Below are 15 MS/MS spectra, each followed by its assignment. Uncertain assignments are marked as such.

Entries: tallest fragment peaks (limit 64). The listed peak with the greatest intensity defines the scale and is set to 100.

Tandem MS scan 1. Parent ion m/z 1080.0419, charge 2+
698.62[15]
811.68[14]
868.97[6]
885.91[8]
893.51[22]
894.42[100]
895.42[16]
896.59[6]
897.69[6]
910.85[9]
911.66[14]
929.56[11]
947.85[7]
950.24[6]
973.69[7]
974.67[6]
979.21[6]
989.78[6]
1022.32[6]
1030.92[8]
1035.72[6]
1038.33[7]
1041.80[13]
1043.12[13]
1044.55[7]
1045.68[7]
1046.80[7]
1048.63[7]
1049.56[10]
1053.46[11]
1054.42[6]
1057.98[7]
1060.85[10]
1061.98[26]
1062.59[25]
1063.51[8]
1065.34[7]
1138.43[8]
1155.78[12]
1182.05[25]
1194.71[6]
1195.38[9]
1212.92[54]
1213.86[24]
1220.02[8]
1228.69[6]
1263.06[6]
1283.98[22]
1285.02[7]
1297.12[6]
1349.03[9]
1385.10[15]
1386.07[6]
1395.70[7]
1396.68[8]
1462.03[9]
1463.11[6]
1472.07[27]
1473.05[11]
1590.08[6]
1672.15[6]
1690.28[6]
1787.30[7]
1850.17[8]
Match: DGSVESLSTAGNMVIQFLYK (high, 99%)
PTMs: none
Calculated mass: 2158.0616 Da
Neutral mass: 2158.069 Da
Peak identities: y5 at 698.62; y6 at 811.68; y7 at 910.85; y8 at 1041.80; y9 at 1155.78; y10 at 1212.92; y10 isotope at 1213.86; y11 at 1283.98; y11 isotope at 1285.02; y12 at 1385.10; y12 isotope at 1386.07; b15 at 1462.03; b15 isotope at 1463.11; y13 at 1472.07; y13 isotope at 1473.05; b16 at 1590.08; y15 at 1672.15; b18 at 1850.17

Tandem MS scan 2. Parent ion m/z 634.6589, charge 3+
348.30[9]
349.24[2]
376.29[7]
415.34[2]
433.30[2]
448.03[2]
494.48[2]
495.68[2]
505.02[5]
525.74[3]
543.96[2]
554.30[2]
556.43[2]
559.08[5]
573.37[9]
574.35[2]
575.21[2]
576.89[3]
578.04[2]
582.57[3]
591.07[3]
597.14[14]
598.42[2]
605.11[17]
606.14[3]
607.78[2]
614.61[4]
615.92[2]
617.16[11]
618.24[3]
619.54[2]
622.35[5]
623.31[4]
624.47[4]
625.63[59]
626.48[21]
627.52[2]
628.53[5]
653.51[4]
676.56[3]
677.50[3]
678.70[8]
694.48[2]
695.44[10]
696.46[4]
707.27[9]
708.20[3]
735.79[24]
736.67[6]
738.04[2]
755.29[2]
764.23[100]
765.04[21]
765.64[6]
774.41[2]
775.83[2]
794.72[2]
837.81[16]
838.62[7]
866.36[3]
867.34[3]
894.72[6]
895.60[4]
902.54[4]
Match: GGGGFGGGFGTRPSIPANPAK (high, 99%)
PTMs: none
Calculated mass: 1900.9544 Da
Taxon: Selaginella moellendorffii
Neutral mass: 1900.955 Da
Peak identities: b6 at 433.30; b14^2 or y19^3 at 597.14; y12^2 at 605.11; b9 at 694.48; y14^2 at 707.27; y15^2 at 735.79; y16^2 at 764.23; y17^2 at 837.81

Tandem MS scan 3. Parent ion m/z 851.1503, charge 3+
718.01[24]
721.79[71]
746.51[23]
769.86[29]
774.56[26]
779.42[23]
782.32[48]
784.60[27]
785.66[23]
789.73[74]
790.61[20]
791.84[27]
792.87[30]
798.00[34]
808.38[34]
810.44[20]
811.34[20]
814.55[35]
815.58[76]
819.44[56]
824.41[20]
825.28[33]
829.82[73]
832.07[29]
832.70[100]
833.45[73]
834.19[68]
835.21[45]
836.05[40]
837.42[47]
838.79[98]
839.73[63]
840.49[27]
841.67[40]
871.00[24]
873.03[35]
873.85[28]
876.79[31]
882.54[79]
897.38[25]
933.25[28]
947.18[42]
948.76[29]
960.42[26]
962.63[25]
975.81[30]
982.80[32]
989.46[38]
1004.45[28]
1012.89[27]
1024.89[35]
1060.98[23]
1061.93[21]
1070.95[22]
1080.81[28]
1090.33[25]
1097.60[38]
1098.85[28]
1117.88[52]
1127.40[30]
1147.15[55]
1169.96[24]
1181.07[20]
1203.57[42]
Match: IGHLGFVNELQLLGALSGVEMILK (high, 99%)
PTMs: none
Calculated mass: 2550.4244 Da
Neutral mass: 2550.429 Da
Peak identities: b15^2 at 782.32; y7 at 789.73; y7 isotope at 790.61; b16^2 or b8 at 838.79; y8 at 876.79; b19^2 at 960.42; b20^2 at 1024.89; y10 at 1060.98; b10 at 1080.81; b21^2 at 1090.33; y11 at 1117.88; b23^2 at 1203.57

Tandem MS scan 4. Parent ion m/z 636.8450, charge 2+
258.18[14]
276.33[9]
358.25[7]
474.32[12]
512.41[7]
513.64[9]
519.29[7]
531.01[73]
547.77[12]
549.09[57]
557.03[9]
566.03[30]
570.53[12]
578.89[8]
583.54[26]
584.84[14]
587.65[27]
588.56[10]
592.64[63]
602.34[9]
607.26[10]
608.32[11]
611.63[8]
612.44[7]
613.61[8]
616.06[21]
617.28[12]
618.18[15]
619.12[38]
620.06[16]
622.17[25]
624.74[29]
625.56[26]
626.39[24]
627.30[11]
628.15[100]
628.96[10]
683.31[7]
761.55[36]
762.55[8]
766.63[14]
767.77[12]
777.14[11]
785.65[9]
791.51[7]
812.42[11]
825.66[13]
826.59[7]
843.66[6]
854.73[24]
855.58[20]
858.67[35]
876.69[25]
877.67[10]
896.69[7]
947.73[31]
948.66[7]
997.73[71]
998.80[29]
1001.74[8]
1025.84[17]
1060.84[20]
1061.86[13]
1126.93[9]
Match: VLLADGANKDEK (high, 99%)
PTMs: none
Calculated mass: 1271.6721 Da
Neutral mass: 1271.675 Da
Peak identities: y2 at 276.33; b5 at 512.41; y10^2 at 531.01; y11^2 at 587.65; p-18^2 at 628.15; y7 at 761.55; y7 isotope at 762.55; a9 at 854.73; y8 at 876.69; y8 isotope at 877.67; y9 at 947.73; y9 isotope at 948.66; b10 at 997.73; b10 isotope at 998.80; y10 at 1060.84; y10 isotope at 1061.86; b11 at 1126.93

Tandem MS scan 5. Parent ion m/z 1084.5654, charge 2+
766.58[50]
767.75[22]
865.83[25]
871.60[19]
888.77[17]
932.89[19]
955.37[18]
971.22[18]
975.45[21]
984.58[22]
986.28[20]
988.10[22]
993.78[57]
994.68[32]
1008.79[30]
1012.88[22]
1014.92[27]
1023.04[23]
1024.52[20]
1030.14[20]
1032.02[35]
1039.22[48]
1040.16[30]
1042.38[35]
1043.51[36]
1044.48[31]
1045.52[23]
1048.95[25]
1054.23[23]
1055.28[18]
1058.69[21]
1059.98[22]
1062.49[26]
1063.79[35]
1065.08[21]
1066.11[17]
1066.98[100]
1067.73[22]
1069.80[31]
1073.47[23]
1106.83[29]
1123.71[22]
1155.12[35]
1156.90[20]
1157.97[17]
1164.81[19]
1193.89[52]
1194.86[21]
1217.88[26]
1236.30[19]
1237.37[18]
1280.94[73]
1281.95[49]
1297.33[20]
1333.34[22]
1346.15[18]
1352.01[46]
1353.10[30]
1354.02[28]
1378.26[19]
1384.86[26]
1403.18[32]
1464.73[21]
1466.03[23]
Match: EAGLFGELASSIQVTEFTIR (fairly high, 90%)
PTMs: none
Calculated mass: 2167.1161 Da
Neutral mass: 2167.116 Da
Peak identities: y6 at 766.58; y6 isotope at 767.75; y7 at 865.83; b9 at 888.77; y8 at 993.78; y8 isotope at 994.68; y9 at 1106.83; y10 at 1193.89; y10 isotope at 1194.86; y11 at 1280.94; y11 isotope at 1281.95; y12 at 1352.01; y12 isotope at 1353.10; b14-18 at 1384.86

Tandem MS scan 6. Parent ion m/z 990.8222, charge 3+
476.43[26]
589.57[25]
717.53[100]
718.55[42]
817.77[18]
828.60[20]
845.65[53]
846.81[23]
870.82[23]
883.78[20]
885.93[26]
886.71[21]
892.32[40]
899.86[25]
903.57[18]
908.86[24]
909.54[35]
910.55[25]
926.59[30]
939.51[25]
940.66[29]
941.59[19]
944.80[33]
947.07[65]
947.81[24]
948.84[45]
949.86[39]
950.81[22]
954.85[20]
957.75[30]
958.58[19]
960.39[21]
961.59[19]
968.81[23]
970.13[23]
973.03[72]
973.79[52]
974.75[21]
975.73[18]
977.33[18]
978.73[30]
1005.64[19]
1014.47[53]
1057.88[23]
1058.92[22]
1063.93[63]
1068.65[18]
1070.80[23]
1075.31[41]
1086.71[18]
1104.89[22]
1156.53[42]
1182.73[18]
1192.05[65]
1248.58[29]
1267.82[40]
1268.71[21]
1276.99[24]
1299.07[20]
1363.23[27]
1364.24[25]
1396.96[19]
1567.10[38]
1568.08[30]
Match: GVTVAM(+15.99)SLEEAYEAVDTMLVQGALGSAGGK (medium, 65%); alternatively GVTVAMSLEEAYEAVDTM(+15.99)LVQGALGSAGGK (very low, 25%)
These differ only in where the modification sits.
Neutral mass: 2969.445 Da
Peak identities for the leading candidate: y6 at 476.43; y7 at 589.57; y9 at 717.53; y9 isotope at 718.55; y10-17 at 828.60; y10 at 845.65; y10 isotope at 846.81; b17^2 at 892.32; y11 at 944.80; b18-18^2 at 948.84; b18^2 at 957.75; b19^2 at 1014.47; y12 at 1057.88; b20^2 at 1063.93; b11-18 at 1086.71; b22^2 at 1156.53; b23-18^2 at 1182.73; b23^2 at 1192.05; b24^2 at 1248.58; b12 at 1267.82; b12 isotope at 1268.71; b25^2 at 1276.99; b13 at 1396.96

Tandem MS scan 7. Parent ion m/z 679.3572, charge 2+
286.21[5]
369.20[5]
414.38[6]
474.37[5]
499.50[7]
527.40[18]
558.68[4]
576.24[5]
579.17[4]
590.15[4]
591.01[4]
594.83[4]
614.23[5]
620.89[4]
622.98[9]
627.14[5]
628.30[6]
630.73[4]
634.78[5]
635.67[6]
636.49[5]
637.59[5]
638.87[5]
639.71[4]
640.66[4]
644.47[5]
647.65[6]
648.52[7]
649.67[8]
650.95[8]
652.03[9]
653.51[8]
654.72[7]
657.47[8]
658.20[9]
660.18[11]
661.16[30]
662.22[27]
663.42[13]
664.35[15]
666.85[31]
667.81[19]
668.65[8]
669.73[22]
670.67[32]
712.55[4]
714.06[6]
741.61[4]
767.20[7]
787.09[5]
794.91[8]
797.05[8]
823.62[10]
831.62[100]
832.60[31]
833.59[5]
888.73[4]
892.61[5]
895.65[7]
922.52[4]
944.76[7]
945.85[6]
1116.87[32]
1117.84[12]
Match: LQGDIPASLGSSGR (high, 99%)
PTMs: none
Calculated mass: 1356.6997 Da
Neutral mass: 1356.700 Da
Peak identities: b4 at 414.38; a5 at 499.50; b5 at 527.40; y13^2 at 622.98; p-18^2 at 670.67; y9 at 831.62; y9 isotope at 832.60; b9 at 895.65; y10 at 944.76; y12 at 1116.87; y12 isotope at 1117.84

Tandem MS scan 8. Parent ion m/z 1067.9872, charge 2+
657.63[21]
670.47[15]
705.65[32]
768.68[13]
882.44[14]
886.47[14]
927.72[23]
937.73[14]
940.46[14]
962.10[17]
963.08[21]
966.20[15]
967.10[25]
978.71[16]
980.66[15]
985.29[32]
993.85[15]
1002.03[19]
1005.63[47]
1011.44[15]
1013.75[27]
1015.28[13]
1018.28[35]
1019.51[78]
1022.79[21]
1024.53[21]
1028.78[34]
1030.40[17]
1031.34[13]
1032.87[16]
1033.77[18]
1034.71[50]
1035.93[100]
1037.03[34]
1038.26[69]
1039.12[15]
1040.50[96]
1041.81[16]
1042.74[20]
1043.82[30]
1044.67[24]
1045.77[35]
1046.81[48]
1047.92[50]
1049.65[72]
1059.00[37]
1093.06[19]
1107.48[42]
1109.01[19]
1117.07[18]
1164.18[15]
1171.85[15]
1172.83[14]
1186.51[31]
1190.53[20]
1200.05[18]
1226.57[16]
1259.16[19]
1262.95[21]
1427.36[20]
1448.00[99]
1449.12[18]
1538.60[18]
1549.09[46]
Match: QESIETPQDESGEGSSEVVK (fairly high, 90%)
PTMs: none
Calculated mass: 2133.9550 Da
Taxon: Selaginella moellendorffii
Neutral mass: 2133.960 Da
Peak identities: b6-18 at 670.47; y7 at 705.65; b7-17 at 768.68; y10 at 978.71; b9 at 1028.78; p-18^2 at 1059.00; y14 at 1448.00; y14 isotope at 1449.12; y15 at 1549.09

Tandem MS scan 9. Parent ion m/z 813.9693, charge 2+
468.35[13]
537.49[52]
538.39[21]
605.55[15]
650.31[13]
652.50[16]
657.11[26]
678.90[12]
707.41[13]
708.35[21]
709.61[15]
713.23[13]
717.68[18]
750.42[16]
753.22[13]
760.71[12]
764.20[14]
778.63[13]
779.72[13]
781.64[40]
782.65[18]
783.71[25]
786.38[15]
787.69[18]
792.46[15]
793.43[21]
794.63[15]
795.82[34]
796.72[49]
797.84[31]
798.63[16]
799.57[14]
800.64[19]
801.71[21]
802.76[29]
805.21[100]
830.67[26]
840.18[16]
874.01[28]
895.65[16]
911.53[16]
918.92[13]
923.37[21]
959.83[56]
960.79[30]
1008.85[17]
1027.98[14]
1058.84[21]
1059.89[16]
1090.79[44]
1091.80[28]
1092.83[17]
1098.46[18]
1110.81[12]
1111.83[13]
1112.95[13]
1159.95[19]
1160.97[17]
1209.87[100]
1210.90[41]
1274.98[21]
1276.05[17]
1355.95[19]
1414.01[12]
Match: (-17.03)-QLKDTVELTVISIGK (high, 99%)
PTMs: cyclisation to pyroglutamate on the N-terminus
Calculated mass: 1625.9240 Da
Neutral mass: 1625.924 Da
Peak identities: b4 at 468.35; y7 at 717.68; p-18^2 at 805.21; y8 at 830.67; y9 at 959.83; y9 isotope at 960.79; y10 at 1058.84; y10 isotope at 1059.89; b10 at 1110.81; y11 at 1159.95; y11 isotope at 1160.97; y12 at 1274.98; y12 isotope at 1276.05

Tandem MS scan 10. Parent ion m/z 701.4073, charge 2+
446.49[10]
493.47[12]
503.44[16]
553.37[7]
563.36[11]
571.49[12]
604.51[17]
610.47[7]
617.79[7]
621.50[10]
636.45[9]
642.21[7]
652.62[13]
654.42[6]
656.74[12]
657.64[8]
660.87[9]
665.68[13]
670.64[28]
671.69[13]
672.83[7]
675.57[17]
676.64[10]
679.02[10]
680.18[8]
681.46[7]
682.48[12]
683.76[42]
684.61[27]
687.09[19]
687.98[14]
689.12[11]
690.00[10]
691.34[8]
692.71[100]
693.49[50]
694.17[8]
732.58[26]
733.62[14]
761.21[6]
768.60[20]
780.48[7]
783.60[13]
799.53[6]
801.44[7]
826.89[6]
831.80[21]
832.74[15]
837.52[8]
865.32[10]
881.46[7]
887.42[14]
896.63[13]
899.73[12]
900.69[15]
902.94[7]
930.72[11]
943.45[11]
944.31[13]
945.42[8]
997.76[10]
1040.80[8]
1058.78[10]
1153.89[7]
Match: ATSVLVVGATGTLGR (high, 99%)
PTMs: none
Calculated mass: 1400.7987 Da
Neutral mass: 1400.800 Da
Peak identities: y4 at 446.49; y5 at 503.44; b6-18 at 553.37; b6 at 571.49; y6 at 604.51; b7-18 at 652.62; b7 at 670.64; b7 isotope at 671.69; y7 at 675.57; p-18^2 at 692.71; y8 at 732.58; y8 isotope at 733.62; b9-18 at 780.48; b10 at 899.73; y10 at 930.72

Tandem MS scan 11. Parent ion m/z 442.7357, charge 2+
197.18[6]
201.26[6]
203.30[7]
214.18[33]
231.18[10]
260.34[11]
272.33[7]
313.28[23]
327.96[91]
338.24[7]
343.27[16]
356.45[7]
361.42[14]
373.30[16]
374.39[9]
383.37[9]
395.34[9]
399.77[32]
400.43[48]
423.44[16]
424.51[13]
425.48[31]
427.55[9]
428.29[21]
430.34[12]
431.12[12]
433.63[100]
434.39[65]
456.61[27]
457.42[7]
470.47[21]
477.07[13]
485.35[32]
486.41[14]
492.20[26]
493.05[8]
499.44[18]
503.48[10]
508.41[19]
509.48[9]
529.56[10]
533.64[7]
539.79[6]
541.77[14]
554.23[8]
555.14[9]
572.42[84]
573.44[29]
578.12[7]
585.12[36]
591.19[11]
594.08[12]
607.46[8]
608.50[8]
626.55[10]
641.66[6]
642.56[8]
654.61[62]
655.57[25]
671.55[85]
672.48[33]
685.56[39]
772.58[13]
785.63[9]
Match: VNVSFYR (high, 98%)
PTMs: none
Calculated mass: 883.4552 Da
Taxon: Selaginella moellendorffii
Neutral mass: 883.457 Da
Peak identities: b2-17 at 197.18; b2 at 214.18; b3 at 313.28; y2 at 338.24; b4-17 at 383.37; b4 at 400.43; p-18^2 at 433.63; y3 at 485.35; y3 isotope at 486.41; y4-18 at 554.23; y4 at 572.42; y4 isotope at 573.44; y5 at 671.55; y5 isotope at 672.48; y6 at 785.63

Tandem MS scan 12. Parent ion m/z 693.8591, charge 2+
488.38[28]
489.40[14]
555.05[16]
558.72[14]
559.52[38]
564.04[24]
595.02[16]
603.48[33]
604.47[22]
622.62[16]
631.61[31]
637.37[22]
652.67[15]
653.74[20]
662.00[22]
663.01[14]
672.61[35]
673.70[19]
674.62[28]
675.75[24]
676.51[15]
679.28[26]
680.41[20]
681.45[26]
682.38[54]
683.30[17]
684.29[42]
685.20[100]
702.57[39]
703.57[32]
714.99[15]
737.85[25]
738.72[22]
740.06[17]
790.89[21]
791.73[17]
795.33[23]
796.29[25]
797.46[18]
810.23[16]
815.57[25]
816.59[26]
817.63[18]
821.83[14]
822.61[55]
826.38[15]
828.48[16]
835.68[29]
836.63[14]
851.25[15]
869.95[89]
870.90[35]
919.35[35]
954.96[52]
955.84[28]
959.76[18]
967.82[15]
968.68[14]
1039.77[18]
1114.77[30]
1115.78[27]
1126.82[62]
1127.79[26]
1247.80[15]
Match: LFSGM(+15.99)YLGDIVR (fairly high, 95%)
PTMs: oxidation on M5
Calculated mass: 1385.7013 Da
Neutral mass: 1385.704 Da
Peak identities: y5 at 559.52; y10^2 at 564.04; y6 at 672.61; y6 isotope at 673.70; p-18^2 at 685.20; b7 at 828.48; y7 at 835.68; y7 isotope at 836.63; y9 at 1039.77; y10 at 1126.82; y10 isotope at 1127.79

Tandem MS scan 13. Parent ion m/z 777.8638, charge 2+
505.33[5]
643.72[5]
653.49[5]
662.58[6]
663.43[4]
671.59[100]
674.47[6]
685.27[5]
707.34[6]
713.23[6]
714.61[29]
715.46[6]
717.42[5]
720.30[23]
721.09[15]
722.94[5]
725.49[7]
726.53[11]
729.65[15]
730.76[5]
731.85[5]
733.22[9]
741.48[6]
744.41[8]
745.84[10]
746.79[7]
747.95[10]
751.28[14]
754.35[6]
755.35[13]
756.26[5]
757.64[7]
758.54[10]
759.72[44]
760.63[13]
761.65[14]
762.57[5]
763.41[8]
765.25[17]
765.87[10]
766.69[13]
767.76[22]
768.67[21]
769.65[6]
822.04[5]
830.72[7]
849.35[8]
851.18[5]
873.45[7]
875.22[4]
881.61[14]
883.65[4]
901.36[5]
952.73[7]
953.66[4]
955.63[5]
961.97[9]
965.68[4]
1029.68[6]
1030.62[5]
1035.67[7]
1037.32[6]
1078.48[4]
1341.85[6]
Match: VNPEYAGVYGGDGTR (fairly high, 90%)
PTMs: none
Calculated mass: 1553.7110 Da
Neutral mass: 1553.713 Da
Peak identities: y5 at 505.33; y13^2 at 671.59; b6 at 674.47; y7-18 at 707.34; b7-18 at 713.23; y9 at 881.61

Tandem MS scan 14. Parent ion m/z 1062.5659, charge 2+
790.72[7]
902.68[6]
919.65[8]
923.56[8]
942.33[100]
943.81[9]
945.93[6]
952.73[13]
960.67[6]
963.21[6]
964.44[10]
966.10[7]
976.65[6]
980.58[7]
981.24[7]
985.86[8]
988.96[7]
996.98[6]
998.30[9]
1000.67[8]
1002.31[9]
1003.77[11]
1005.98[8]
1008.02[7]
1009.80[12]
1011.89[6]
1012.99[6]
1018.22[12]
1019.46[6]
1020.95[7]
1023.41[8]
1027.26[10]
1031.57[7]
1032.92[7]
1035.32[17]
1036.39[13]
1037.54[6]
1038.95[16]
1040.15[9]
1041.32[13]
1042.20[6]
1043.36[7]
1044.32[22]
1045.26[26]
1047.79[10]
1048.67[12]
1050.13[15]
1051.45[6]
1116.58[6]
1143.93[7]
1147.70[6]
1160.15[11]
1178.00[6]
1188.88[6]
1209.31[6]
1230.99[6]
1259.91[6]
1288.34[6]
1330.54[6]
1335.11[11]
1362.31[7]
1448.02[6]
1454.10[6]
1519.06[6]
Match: AGLPPLGAIEEMDSEIIGALK (fairly high, 90%)
PTMs: none
Calculated mass: 2123.1184 Da
Neutral mass: 2123.117 Da
Peak identities: b10 at 919.65; y18^2 at 942.33; y20-18^2 at 1018.22; y20^2 at 1027.26; b11 at 1048.67

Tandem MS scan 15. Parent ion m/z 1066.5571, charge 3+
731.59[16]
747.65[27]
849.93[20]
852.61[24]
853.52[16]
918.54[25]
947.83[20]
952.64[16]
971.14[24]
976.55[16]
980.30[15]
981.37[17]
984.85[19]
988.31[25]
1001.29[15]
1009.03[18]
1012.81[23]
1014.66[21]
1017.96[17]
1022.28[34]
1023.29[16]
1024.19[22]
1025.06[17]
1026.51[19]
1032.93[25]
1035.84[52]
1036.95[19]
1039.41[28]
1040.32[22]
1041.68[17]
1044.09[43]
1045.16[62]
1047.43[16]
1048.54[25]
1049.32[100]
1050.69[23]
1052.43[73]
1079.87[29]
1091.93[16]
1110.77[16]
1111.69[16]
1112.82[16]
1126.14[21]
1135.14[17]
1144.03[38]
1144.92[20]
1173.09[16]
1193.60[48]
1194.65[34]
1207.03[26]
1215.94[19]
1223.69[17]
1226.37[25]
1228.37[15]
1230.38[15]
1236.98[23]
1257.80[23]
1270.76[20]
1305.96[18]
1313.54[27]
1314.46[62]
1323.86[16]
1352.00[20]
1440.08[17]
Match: GESGQILQVEAPIHSSNVQLYSISAEVVSR (fairly high, 85%); alternatively none of these (very low, 15%)
PTMs: none
Calculated mass: 3196.6364 Da
Neutral mass: 3196.649 Da
Peak identities: b19^2 at 988.31; y10 at 1110.77; b21^2 at 1126.14; y21^2 at 1144.03; y22^2 at 1193.60; y11 at 1223.69; b23^2 at 1226.37

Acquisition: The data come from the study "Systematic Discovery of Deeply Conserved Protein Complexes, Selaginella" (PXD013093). Species of origin: Selaginella moellendorffii. enzyme=trypsin. Mass spectrometer: Orbitrap Fusion Lumos. Fragment m/z values are accurate only to about 0.5.